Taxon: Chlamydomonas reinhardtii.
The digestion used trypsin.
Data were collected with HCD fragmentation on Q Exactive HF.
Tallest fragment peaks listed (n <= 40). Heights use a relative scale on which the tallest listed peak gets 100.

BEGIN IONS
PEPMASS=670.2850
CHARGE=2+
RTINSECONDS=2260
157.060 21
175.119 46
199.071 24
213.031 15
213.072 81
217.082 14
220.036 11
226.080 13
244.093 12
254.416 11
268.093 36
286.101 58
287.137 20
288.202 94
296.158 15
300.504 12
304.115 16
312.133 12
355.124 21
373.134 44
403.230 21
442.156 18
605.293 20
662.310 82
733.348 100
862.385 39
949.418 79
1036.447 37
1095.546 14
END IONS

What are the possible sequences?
{"(+42.01)-SSSSSEAGSDDLR": "almost certain, 99%"}

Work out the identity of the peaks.
mz,ion
175.119,y1
199.071,b2-H2O
217.082,b2
286.101,b3-H2O
288.202,y2
304.115,b3
373.134,b4-H2O
403.230,y3
605.293,y5
662.310,y6
733.348,y7
862.385,y8
949.418,y9
1036.447,y10

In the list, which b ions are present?
b2 and b3.

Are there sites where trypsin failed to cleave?
The peptide contains none.

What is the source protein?
Uncharacterized protein (CHLRE_02g082100v5, A0A2K3E0L5), residues 2 to 14.